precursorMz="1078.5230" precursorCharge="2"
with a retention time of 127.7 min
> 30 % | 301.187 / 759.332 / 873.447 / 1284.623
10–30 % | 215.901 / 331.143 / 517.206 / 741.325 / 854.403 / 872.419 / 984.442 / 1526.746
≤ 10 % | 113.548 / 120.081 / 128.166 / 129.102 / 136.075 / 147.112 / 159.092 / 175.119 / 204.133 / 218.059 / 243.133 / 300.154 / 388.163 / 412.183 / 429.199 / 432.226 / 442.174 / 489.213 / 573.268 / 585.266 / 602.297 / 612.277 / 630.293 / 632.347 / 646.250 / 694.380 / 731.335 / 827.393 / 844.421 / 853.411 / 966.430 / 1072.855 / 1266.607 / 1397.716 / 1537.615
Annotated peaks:
mz,ion
147.112,y1
204.133,y2
301.187,y3
432.226,y4
632.347,y6
873.447,y9
1284.623,y13
1397.716,y14
1526.746,y15
218.059,b2
331.143,b3
388.163,b4
517.206,b5
630.293,b6
759.332,b7
872.419,b8
129.102,y1-H2O
1266.607,y13-H2O
612.277,b6-H2O
741.325,b7-H2O
854.403,b8-H2O
489.213,a5
602.297,a6
731.335,a7
844.421,a8
243.133,internal EI
300.154,internal LGE
412.183,internal PANE
429.199,internal GEIE
573.268,internal PGSSIM
Candidates: {"C[+57.0215]GLGEIEIPANEPGSSIMPGK": 0.99}
Mass error: +1.2 ppm | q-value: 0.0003 | Observed mass: 2155.031 Da

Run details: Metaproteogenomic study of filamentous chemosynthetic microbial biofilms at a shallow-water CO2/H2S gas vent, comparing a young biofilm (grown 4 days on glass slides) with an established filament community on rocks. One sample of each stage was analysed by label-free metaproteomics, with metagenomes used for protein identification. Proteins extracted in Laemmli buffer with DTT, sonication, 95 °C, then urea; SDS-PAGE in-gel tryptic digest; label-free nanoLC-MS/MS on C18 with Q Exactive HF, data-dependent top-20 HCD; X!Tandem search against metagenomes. Recorded for this sample: organism: microbial mat metagenome (Epsilon- and Gammaproteobacteria); material: filamentous microbial biofilm; setting: shallow-water marine gas vent, about 3 m depth; extract: total protein, Laemmli buffer and urea, in-gel trypsin digest; method: label-free nanoLC-MS/MS, C18, Q Exactive HF, data-dependent acquisition. Proteins were subjected to digestion with trypsin.